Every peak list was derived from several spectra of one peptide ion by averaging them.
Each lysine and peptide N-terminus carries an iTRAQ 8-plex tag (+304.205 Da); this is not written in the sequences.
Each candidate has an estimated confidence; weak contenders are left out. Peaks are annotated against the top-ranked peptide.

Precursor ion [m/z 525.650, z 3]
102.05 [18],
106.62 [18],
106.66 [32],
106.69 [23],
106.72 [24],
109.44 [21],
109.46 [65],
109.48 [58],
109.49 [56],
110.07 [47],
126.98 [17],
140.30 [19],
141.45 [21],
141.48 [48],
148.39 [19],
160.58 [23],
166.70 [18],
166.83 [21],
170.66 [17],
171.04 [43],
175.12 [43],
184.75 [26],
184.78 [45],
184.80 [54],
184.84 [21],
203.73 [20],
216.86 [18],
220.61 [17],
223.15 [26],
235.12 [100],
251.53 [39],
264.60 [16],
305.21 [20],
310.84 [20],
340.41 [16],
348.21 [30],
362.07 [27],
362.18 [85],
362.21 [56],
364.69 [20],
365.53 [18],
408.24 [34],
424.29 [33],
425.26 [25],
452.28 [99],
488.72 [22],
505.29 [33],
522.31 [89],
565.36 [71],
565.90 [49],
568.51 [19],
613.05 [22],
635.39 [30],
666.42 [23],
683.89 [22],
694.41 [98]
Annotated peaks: {"y1 +R": 175.12, "y3 +HI": 425.26, "y4 +P": 522.31, "y5 +L": 635.39, "b1 +F": 452.28, "b2 +L": 565.36, "b3 +E": 694.41, "y3-NH3": 408.24, "y4-NH3": 505.29, "a1": 424.29, "a3": 666.42, "internal LPH": 348.21, "E immonium": 102.05, "H immonium": 110.07, "cleaved tag": 305.21}
Suggested sequence: FLEFVLPHIR
Match confidence: 99%
Modified residues: only the fixed ones
Calculated monoisotopic mass: 1573.9287 Da
Share of listed intensity explained: 35%
Bonds covered: 7 of 9
Protein: NADPH-dependent oxidoreductase 2-alkenal reductase (AER, Q39172)
Position in protein: 296-305
Order taken from the database: F4-V5, H8-I9

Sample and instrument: The sample is from Arabidopsis thaliana. The peptide ions were fragmented by HCD.